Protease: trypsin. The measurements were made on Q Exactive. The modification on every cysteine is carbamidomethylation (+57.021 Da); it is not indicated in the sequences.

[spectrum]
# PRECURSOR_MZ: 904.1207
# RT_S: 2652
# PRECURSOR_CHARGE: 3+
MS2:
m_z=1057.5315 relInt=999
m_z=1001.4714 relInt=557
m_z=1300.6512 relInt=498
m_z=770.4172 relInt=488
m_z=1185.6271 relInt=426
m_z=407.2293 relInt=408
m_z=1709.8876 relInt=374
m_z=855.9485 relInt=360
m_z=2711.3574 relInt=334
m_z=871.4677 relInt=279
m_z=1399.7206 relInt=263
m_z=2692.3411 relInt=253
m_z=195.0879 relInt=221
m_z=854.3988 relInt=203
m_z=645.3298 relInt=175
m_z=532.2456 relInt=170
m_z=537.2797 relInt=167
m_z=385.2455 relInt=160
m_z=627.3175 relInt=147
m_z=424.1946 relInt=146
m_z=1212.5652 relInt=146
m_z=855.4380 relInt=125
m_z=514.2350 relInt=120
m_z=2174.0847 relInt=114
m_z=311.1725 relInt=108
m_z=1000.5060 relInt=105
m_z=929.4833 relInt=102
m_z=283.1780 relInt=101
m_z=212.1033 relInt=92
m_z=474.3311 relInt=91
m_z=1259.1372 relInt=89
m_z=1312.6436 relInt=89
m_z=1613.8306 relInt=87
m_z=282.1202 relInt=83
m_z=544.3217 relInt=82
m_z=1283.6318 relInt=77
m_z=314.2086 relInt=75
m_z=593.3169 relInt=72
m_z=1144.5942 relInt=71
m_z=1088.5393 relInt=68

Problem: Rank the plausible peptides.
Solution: HGSAALSTEFPGGVVDKGETPEQAGLR
Match confidence: very strong

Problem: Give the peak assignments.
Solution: 544.32 is y5, 770.42 is y7, 871.47 is y8, 1000.51 is y9, 1057.53 is y10, 1185.63 is y11, 593.32 is y11²⁺, 1300.65 is y12, 1399.72 is y13, 1709.89 is y17, 2174.08 is y21, 195.09 is b2, 282.12 is b3, 424.19 is b5, 537.28 is b6, 854.40 is b9, 1001.47 is b10, 1212.57 is b13, 1283.63 is y12-NH3, 212.10 is int PGG, 311.17 is int PGGV

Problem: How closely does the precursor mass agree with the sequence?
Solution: The error is +1.6 ppm, given a calculated m/z of 904.1192.

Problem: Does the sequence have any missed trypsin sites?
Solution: 1 missed, following K17.

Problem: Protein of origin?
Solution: Hydrolase, NUDIX family (FUT82_12625, A0A0B7GRM3, Treponema phagedenis), residues 72 to 98.

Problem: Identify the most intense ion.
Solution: m/z 1057.5315 is labelled y10, which refers to the last 10 residues (GETPEQAGLR), charge 1+.